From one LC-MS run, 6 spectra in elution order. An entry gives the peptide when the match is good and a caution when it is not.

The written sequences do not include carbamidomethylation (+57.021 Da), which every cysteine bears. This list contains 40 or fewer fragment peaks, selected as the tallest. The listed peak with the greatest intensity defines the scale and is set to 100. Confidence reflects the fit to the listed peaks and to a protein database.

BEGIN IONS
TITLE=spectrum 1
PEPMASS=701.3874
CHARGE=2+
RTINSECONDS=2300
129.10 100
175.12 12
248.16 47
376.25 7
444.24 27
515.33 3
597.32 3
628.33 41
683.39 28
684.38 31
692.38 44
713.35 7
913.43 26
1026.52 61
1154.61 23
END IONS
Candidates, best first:
  VRQEAEEALKTK (0.90)
Fragment matches:
m/z 248.16: y2 +TK
m/z 376.25: y3 +K
m/z 713.35: b6
m/z 913.43: b8 +EA
m/z 1026.52: b9 +L
m/z 1154.61: b10 +K
m/z 628.33: b11^2+ +T
m/z 129.10: y1-H2O
m/z 692.38: precursor-H2O^2+

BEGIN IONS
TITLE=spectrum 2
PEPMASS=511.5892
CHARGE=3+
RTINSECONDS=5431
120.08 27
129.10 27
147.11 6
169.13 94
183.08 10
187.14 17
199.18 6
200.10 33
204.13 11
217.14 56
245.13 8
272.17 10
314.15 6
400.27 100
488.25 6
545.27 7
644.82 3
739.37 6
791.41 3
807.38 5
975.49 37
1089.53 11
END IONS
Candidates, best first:
  LMAQNPSEFDPRK (0.99)
Fragment matches:
m/z 147.11: y1 +K
m/z 400.27: y3 +PR
m/z 791.41: y6 +EFD
m/z 975.49: y8 +PS
m/z 488.25: y8^2+
m/z 1089.53: y9 +N
m/z 545.27: y9^2+
m/z 644.82: y11^2+ +AQ
m/z 245.13: b2 +LM
m/z 129.10: y1-H2O
m/z 217.14: a2
m/z 200.10: int AQ
m/z 314.15: int AQN
m/z 120.08: immonium F

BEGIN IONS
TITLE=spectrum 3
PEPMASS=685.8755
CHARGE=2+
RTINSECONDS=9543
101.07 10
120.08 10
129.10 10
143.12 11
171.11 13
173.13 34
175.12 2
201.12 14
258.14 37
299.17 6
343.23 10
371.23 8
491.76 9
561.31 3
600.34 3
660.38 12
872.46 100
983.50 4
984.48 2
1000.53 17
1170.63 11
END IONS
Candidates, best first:
  SIGLQPDVLICR (0.99)
Fragment matches:
m/z 175.12: y1 +R
m/z 561.31: y4 +LIC
m/z 660.38: y5 +V
m/z 872.46: y7 +PD
m/z 1000.53: y8 +Q
m/z 1170.63: y10 +GL
m/z 201.12: b2 +SI
m/z 258.14: b3 +G
m/z 371.23: b4 +L
m/z 983.50: y8-NH3
m/z 491.76: y8-H2O^2+
m/z 173.13: a2
m/z 343.23: a4
m/z 143.12: int IG-CO
m/z 171.11: int IG
m/z 299.17: int GLQ
m/z 101.07: immonium Q

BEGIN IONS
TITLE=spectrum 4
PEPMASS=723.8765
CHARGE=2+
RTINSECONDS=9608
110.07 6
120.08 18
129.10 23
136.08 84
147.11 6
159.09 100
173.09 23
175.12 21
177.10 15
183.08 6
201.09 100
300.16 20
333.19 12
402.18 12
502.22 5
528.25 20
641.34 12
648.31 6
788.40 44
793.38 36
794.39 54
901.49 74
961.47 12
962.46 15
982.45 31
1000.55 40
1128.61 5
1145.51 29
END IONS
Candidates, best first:
  GFNGAVLFITHDR (0.99)
Fragment matches:
m/z 175.12: y1 +R
m/z 528.25: y4 +THD
m/z 641.34: y5 +I
m/z 788.40: y6 +F
m/z 901.49: y7 +L
m/z 1000.55: y8 +V
m/z 1128.61: y10 +GA
m/z 177.10: a2
m/z 110.07: immonium H
m/z 120.08: immonium F

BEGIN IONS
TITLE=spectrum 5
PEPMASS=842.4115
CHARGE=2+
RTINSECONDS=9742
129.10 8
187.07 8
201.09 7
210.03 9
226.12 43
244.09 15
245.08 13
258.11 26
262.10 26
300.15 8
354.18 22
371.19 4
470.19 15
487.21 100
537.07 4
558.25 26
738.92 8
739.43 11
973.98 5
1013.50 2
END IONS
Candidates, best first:
  DAAIQSLNEALAPQQD (0.90)
Fragment matches:
m/z 262.10: y2 +QD
m/z 487.21: y4 +PQ
m/z 558.25: y5 +A
m/z 187.07: b2 +DA
m/z 258.11: b3 +A
m/z 371.19: b4 +I
m/z 1013.50: b10
m/z 244.09: y2-H2O
m/z 245.08: y2-NH3
m/z 470.19: y4-NH3
m/z 201.09: int EA
m/z 226.12: int PQ
m/z 354.18: int PQQ

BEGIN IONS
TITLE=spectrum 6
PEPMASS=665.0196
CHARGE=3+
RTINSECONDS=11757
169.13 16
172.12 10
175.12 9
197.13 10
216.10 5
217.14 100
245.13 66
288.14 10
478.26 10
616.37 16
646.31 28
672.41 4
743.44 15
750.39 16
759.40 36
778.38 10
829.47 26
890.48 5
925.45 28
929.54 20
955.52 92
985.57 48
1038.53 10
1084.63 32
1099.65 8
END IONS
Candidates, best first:
  GVGHGLEQFLPVIGEEGVR (0.60)
  GVGHGLEQFLPVLGEEGVR (0.25)
Fragment matches (best match):
m/z 175.12: y1 +R
m/z 646.31: y6
m/z 759.40: y7 +I
m/z 955.52: y9 +PV
m/z 478.26: y9^2+
m/z 778.38: b8
m/z 925.45: b9 +F
m/z 1038.53: b10 +L
Probably co-isolated: MLVGVNVLADAVK/2 at m/z 664.88, with b2 245.13, y6 616.37, y8 829.47, y10 985.57, y11 1084.63

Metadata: Species: Pseudomonas putida KT2440. Experimental condition: strain: PaW85 (KT2440 isogenic); material: whole cells; genotype: rluA deletion; medium: M9 glucose + casamino acids; time: mid-log phase. Proteolysis: trypsin. Analysis was carried out on LTQ Orbitrap XL.